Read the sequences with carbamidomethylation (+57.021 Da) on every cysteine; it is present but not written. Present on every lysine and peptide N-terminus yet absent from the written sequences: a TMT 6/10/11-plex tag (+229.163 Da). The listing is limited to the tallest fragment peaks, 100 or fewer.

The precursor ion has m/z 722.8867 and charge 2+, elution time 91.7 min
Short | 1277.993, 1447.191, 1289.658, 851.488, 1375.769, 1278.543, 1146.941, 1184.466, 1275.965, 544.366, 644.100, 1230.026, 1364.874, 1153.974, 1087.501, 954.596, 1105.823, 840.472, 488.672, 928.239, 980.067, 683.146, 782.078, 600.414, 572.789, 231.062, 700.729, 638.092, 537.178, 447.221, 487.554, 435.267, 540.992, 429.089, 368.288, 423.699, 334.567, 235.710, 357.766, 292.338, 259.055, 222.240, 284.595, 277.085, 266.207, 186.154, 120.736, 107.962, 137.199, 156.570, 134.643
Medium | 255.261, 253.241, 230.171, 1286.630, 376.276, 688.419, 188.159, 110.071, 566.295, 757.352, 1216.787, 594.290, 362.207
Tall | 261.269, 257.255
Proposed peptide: CGFYSGPAK (confidence 90%)
Chemical formula: C60[13C]8H103N13[15N]2O17S
Calculated mass: 1443.7586 Da
Precursor error: +0.2 ppm
Assignments: [(376.276, "y1"), (544.366, "y3"), (688.419, "y5"), (851.488, "y6"), (447.221, "b2"), (594.290, "b3"), (757.352, "b4"), (362.207, "a1"), (566.295, "a3"), (230.171, "cleaved tag")]

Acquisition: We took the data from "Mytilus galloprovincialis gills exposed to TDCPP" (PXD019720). Species of origin: Mytilus galloprovincialis. Experimental condition: run type: fraction series; material: gills; mixed conditions: control, solvent control (acetone) and TDCPP 10 µg/L at 7 and 28 days; extract: high pH reversed-phase peptide fraction; fraction: fraction 6. Peptides were produced with trypsin as the protease. These spectra were measured on LTQ Orbitrap Elite.